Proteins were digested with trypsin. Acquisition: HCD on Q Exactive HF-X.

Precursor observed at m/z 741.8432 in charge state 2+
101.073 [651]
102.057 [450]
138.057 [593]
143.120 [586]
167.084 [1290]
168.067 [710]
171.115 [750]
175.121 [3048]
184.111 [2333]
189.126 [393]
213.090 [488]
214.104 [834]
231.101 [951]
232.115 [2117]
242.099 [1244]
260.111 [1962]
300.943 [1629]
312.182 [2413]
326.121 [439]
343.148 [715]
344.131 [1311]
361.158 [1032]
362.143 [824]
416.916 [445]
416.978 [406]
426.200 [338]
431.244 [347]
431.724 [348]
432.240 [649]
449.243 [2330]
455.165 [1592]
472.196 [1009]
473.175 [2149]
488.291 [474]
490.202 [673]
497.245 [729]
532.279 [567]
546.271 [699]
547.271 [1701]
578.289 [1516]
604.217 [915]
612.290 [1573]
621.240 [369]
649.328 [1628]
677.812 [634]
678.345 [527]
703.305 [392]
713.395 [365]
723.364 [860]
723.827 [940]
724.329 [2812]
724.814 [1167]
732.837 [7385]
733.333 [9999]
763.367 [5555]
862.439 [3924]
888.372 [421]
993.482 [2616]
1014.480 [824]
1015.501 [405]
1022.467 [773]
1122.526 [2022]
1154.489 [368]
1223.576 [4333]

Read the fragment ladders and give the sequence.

Precursor m/z = 741.8432, charge = 2+, neutral mass = 1481.672 Da.

Reading from the C-terminal end, the y series starts at water plus a proton (19.018):
y1 175.121: +156.103 = R
y2 312.182: +137.061 = H
y3 449.243: +137.061 = H
y4 578.289: +129.046 = E
y5 649.328: +71.039 = A
y6 763.367: +114.039 = N
y7 862.439: +99.072 = V
y8 993.482: +131.043 = M
y9 1122.526: +129.044 = E
y10 1223.576: +101.050 = T
Interval from the last y ion to the full peptide (MH+): 259.10 = a mass that would fit C(+57.02) + V, or M + Q

b ladder (N-terminus first), start = proton (1.007):
b2 260.111: +259.104 = a mass that would fit C(+57.02) + V, or M + Q
b3 361.158: +101.047 = T
b4 490.202: +129.044 = E
b5 621.240: +131.038 = M

Combined: [259.104]TEMVNAEHHR. These steps give only the mass of each gap.

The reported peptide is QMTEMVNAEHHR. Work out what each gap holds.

- QM: calculated 259.099, observed 259.104
Its calculated mass is 1481.650 Da, and the precursor gives 1481.672.

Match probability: 0.99
Assigned peaks:
a1	101.073
E immonium	102.057
y1	175.121
int(TE-H2O)	213.090
int(TE)	231.101
a2	232.115
b2-H2O	242.099
b2	260.111
y2	312.182
b3-H2O	343.148
b3-NH3	344.131
b3	361.158
int(MTE)	362.143
y7++	431.724
y3	449.243
b4-H2O	472.196
b4-NH3	473.175
b4	490.202
y8++	497.245
y4	578.289
b5-NH3	604.217
y10++	612.290
b5	621.240
y5	649.328
y11++	677.812
precursor-H2O++	732.837
precursor-NH3++	733.333
y6	763.367
y7	862.439
b8-NH3	888.372
y8	993.482
y9	1122.526
y10	1223.576